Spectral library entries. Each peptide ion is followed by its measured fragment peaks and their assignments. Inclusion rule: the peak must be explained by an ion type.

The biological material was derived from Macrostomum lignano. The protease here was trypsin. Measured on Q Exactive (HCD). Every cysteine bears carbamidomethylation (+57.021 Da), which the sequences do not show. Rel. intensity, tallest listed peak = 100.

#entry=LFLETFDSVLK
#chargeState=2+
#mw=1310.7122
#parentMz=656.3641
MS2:
120.081/89.11 <imm(F)>
129.102/11.38 <y1-18>
130.087/4.52 <y1-17>
147.113/10.94 <y1>
215.139/10.85 <internal LE-28>
233.165/100.00 <a2>
243.134/11.49 <internal LE>
260.197/9.01 <y2>
261.160/58.06 <b2>
359.266/4.66 <y3>
364.151/6.43 <internal TFD>
390.202/2.17 <internal FLE>
446.298/14.40 <y4>
451.182/3.69 <internal TFDS>
561.325/3.69 <y5>
708.395/9.61 <y6>
809.441/24.24 <y7>
920.473/6.77 <y8-18>
938.485/19.69 <y8>
1051.569/30.10 <y9>
1198.638/2.46 <y10>
Confidence in the match: very strong, 99%